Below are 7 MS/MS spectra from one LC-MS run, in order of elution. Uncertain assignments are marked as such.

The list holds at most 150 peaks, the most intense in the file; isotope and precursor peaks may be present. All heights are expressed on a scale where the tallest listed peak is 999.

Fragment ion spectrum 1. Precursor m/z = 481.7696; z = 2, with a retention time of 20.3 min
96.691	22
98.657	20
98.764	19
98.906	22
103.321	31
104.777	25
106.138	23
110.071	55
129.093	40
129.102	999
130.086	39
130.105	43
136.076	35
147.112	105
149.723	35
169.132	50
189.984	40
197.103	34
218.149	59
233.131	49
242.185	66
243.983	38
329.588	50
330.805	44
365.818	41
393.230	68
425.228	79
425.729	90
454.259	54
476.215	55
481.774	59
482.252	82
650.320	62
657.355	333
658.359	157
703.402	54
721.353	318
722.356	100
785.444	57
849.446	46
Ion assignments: 129.102 is y1-H2O; 130.086 is y1-NH3; 130.105 is y1-H2O isotope; 147.112 is y1; 218.149 is y2; 242.185 is b2; 393.230 is y8-CH4SO^2+; 425.228 is y8^2+; 650.320 is y6; 657.355 is y7-CH4SO; 658.359 is y7-CH4SO isotope; 721.353 is y7; 722.356 is y7 isotope; 785.444 is y8-CH4SO; 849.446 is y8
Interpretation: IKAGDM(+15.99)IAK
How sure: probable
Modified residues: oxidation on M6
Share of listed intensity explained: 70%

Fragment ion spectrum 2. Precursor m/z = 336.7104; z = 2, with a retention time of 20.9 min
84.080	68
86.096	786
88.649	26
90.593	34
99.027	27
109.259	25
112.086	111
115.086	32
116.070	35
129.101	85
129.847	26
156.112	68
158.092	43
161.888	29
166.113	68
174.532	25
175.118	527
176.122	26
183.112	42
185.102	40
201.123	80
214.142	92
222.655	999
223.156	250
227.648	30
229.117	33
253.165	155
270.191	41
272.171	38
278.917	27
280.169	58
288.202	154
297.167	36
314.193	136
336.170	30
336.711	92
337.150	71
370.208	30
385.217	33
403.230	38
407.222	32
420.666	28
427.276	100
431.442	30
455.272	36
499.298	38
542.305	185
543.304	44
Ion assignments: -
Interpretation: no confident match

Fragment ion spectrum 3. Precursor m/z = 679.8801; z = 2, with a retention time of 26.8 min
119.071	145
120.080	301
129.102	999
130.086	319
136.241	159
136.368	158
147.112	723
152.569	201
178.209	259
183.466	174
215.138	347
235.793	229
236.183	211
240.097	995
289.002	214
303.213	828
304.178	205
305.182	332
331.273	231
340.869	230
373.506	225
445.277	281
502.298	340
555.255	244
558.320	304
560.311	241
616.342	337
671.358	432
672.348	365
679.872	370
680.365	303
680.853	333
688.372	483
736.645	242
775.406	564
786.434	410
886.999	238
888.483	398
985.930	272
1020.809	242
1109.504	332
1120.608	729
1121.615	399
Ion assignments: -
Interpretation: no confident match

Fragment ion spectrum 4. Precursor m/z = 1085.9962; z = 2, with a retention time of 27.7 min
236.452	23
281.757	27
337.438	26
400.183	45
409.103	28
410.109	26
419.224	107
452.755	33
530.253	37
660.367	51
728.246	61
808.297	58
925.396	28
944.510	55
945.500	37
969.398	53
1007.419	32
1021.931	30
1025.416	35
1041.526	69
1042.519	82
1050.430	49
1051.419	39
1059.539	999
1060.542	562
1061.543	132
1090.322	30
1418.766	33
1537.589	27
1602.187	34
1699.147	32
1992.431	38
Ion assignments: -
Interpretation: none found

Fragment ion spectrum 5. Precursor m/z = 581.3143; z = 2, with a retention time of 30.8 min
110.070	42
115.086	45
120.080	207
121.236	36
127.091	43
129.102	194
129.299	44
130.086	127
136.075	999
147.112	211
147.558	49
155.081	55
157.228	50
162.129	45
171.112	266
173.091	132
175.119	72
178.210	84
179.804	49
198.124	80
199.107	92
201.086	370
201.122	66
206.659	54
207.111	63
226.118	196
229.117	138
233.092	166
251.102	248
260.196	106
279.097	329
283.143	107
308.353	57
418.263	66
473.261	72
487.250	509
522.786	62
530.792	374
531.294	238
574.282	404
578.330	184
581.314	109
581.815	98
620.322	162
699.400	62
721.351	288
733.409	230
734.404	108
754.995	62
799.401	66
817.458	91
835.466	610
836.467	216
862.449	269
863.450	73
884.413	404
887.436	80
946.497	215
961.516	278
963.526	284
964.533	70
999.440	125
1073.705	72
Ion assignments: 120.080 is immonium F; 129.102 is y1-H2O; 130.086 is y1-NH3; 147.112 is y1; 171.112 is a2; 199.107 is b2; 260.196 is y2; 473.261 is y9-H2O^2+; 530.792 is y10^2+; 531.294 is y10^2+ isotope; 578.330 is y5; 581.314 is parent^2+; 581.815 is parent^2+ isotope; 817.458 is y8-H2O; 835.466 is y8; 836.467 is y8 isotope; 946.497 is y9-NH3; 963.526 is y9; 964.533 is y9 isotope
Interpretation: TPQGTVNGFIK
How sure: probable
Modified residues: none
Share of listed intensity explained: 35%
Probably co-isolated: AEVEISDGTIK, charge 2, m/z 581.30; its peaks: 201.086 is b2; 418.263 is y4; 620.322 is y6; 733.409 is y7; 862.449 is y8; 961.516 is y9

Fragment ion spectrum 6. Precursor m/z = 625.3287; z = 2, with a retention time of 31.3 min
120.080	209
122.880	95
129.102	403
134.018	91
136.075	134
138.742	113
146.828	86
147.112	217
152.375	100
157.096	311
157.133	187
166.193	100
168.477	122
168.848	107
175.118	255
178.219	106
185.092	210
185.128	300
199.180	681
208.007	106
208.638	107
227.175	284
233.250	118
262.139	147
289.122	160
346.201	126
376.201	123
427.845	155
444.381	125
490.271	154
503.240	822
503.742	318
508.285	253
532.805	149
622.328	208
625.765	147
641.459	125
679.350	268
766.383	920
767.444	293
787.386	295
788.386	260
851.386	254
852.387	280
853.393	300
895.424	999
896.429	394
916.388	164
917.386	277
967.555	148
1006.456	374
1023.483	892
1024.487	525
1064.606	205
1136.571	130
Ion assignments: 120.080 is immonium F; 175.118 is y1; 199.180 is a2; 227.175 is b2; 503.240 is y8-H2O^2+; 503.742 is y8-H2O^2+ isotope; 895.424 is y7; 896.429 is y7 isotope; 1006.456 is y8-NH3; 1023.483 is y8; 1024.487 is y8 isotope; 1136.571 is y9
Interpretation: ILQSKDENFR
How sure: favoured

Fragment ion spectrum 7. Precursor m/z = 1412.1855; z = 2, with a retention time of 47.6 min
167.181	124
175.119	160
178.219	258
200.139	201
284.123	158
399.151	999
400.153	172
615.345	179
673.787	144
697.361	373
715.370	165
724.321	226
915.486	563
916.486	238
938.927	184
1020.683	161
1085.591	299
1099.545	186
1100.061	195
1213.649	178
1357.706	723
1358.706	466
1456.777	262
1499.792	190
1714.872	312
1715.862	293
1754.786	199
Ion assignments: -
Interpretation: not identified

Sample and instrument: The origin of the sample is Flavobacterium johnsoniae UW101. The sample: strain: UW101; extract: SDS-PAGE gel bands, trypsin digest. The peptides result from digestion with trypsin. Recorded on Orbitrap Fusion Lumos.